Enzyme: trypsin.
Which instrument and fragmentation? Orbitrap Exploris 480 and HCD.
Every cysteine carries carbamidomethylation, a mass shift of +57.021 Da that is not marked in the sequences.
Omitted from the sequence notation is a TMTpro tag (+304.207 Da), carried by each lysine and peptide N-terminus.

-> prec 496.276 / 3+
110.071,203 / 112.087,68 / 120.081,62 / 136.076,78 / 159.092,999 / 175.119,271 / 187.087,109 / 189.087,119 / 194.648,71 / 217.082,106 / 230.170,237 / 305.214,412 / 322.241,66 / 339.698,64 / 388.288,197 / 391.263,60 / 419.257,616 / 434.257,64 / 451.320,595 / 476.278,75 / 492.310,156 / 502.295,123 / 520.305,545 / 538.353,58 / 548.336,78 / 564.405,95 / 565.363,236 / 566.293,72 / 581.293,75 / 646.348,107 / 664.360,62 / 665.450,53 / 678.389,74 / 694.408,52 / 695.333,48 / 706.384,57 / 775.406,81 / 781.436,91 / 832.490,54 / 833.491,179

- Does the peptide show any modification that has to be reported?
  Modifications to report: none.

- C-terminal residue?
  That is lysine (K).

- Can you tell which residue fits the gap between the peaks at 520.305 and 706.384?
  Gap of 186.079 observed, consistent with residue mass 186.079 for tryptophan (W).

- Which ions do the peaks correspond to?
  m/z 451.320: y1+
m/z 565.363: y2+
m/z 694.408: y3+
m/z 781.436: y4+
m/z 419.257: b1+
m/z 520.305: b2+
m/z 706.384: b3+
m/z 548.336: y2-NH3+
m/z 502.295: b2-H2O+
m/z 775.406: b4-H2O+
m/z 391.263: a1+
m/z 492.310: a2+
m/z 678.389: a3+
m/z 189.087: SE-CO internal
m/z 217.082: SE internal
m/z 159.092: imm W
m/z 305.214: cleaved tag

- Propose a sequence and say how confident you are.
  NTWSENK
Estimated confidence: almost certain